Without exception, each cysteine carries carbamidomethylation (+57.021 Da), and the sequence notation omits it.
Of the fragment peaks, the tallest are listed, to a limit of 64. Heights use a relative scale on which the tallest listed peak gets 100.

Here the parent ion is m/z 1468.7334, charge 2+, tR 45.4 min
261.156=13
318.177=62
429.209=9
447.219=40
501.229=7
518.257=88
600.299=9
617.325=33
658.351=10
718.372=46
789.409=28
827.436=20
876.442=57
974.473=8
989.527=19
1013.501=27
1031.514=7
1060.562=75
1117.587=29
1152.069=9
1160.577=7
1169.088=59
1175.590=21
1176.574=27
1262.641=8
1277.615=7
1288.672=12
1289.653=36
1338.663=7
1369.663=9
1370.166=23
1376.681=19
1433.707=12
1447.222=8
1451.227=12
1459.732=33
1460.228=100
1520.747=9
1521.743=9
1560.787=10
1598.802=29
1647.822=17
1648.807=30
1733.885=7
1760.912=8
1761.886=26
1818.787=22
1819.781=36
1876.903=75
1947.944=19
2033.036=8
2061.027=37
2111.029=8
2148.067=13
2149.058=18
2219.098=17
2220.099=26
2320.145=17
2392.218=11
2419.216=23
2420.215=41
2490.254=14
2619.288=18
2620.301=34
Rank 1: VVSQADARGEYLSGSQLDALSATVAEGNK
P(correct): 0.99
Modified residues: none | Chemical formula: C123H202N36O47 | Mass error: -0.0 ppm | Intensity explained: 88% | Precursor neutral mass: 2935.452 Da | Residues whose order the peaks leave open: S3-D6, A7-R8, G9-E10, N28-K29
Peak assignments:
261.16 → y2
318.18 → y3
429.21 → y4-H2O
447.22 → y4
501.23 → y5-NH3
518.26 → y5
600.30 → b6
617.33 → y6
718.37 → y7
789.41 → y8
827.44 → b8
876.44 → y9
974.47 → b19++
989.53 → y10
1013.50 → b10
1060.56 → y11
1152.07 → b23-NH3++
1160.58 → b23++
1169.09 → y23++
1175.59 → y12
1176.57 → b11
1288.67 → y13
1289.65 → b12
1338.66 → b27++
1369.66 → y27++
1370.17 → y27++ isotope
1376.68 → b13
1433.71 → b14
1459.73 → precursor-H2O++
1460.23 → precursor-NH3++
1520.75 → b15
1521.74 → b15 isotope
1560.79 → y16
1647.82 → y17
1648.81 → b16
1733.89 → a17
1760.91 → y18
1761.89 → b17
1876.90 → b18
1947.94 → b19
2033.04 → a20
2061.03 → b20
2148.07 → b21
2149.06 → b21 isotope
2219.10 → b22
2220.10 → b22 isotope
2320.15 → b23
2419.22 → b24
2420.22 → b24 isotope
2490.25 → b25
2619.29 → b26
2620.30 → b26 isotope

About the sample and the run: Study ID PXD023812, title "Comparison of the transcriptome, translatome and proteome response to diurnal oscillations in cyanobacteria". The sample derives from Synechocystis sp. PCC 6803 substr. GT-I. The protein sample was treated with trypsin for digestion. Precursors were fragmented using HCD; instrument: Q Exactive HF.